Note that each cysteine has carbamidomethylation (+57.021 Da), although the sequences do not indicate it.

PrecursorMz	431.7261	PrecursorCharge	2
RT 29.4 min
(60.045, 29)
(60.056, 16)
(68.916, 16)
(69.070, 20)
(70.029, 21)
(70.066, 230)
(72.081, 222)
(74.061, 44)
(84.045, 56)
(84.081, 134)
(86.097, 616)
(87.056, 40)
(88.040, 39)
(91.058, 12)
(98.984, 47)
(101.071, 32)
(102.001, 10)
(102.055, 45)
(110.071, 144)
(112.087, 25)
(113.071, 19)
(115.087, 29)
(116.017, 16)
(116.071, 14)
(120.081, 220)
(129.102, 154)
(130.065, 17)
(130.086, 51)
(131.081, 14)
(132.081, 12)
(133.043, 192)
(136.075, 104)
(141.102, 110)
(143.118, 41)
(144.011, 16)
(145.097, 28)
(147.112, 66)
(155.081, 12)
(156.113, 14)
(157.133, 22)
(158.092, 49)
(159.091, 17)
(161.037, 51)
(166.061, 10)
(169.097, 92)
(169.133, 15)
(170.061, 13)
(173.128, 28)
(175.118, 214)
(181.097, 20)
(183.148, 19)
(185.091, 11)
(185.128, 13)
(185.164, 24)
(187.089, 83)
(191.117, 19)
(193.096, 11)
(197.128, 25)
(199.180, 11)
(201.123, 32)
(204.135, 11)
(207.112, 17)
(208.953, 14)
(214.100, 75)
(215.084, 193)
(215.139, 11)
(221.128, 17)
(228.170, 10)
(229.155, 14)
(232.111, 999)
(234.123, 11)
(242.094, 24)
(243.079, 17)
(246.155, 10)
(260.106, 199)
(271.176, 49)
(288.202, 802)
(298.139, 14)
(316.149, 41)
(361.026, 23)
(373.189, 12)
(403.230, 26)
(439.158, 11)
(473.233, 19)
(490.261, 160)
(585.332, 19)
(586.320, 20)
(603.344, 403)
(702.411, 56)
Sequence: CVISDLR
Confidence in the match: 0.99
Chemical formula: C35H63N11O12S; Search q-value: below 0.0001; Measured neutral mass: 861.438 Da; Order not shown by the fragments: none
Ion assignments: 60.045 = Imm-S; 72.081 = Imm-V; 86.097 = Imm-L/I; 88.040 = Imm-D; 112.087 = Imm-R-17; 133.043 = a1; 158.092 = y1-17; 173.128 = internal IS-28; 175.118 = y1; 201.123 = internal IS; 232.111 = a2; 242.094 = b2-18; 260.106 = b2; 271.176 = y2-17; 288.202 = y2; 298.139 = internal ISD-18; 316.149 = internal ISD; 373.189 = b3; 403.230 = y3; 473.233 = y4-17; 490.261 = y4; 585.332 = y5-18; 586.320 = y5-17; 603.344 = y5; 702.411 = y6

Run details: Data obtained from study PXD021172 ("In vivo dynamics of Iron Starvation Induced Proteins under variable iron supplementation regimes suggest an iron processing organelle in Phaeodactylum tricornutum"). Sampled organism(s): Phaeodactylum tricornutum. Recorded for this sample: material: cells. The proteins had been digested by trypsin. Instrument for these spectra: Q Exactive Plus.